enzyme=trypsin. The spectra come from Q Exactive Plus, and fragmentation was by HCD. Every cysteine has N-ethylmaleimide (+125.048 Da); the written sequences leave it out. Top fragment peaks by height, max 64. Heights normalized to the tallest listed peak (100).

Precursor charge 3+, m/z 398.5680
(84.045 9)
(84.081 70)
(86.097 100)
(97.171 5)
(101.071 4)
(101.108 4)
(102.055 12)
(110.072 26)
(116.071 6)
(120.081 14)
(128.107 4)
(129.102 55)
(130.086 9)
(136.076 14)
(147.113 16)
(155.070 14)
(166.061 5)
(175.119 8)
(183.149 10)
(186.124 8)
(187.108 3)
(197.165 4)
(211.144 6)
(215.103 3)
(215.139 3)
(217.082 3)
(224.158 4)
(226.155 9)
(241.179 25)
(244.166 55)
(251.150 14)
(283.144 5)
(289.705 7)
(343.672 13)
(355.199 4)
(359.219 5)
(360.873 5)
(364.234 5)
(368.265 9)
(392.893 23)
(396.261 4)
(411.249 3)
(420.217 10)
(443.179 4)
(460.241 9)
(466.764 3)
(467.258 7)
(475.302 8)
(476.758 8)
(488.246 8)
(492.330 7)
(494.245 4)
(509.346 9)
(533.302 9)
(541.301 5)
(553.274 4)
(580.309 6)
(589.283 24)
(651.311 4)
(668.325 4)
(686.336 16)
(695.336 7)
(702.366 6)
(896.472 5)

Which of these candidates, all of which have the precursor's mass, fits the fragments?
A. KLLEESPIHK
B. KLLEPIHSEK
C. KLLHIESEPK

The answer is C.

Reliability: 0.99
Fragment ions: y1 at 147.113, y2 at 244.166, y3^2 at 187.108, y4 at 460.241, y5 at 589.283, y6 at 702.366, y7^2 at 420.217, y8^2 at 476.758, y9^2 at 533.302, b4 at 492.330, b7^2 at 411.249, y1-H2O at 129.102, y1-NH3 at 130.086, y2-H2O at 226.155, y3-H2O at 355.199, b4-NH3 at 475.302, b6-NH3^2 at 359.219, b8-H2O^2 at 466.764, b8-NH3^2 at 467.258, a1 at 101.108, precursor-NH3^3 at 392.893, internal ES at 217.082, internal LH at 251.150, internal LLH at 364.234, internal ESEP at 443.179, imm(E-H2O) at 84.045, imm(K-NH3) at 84.081, imm(L/I) at 86.097, imm(E) at 102.055, imm(H) at 110.072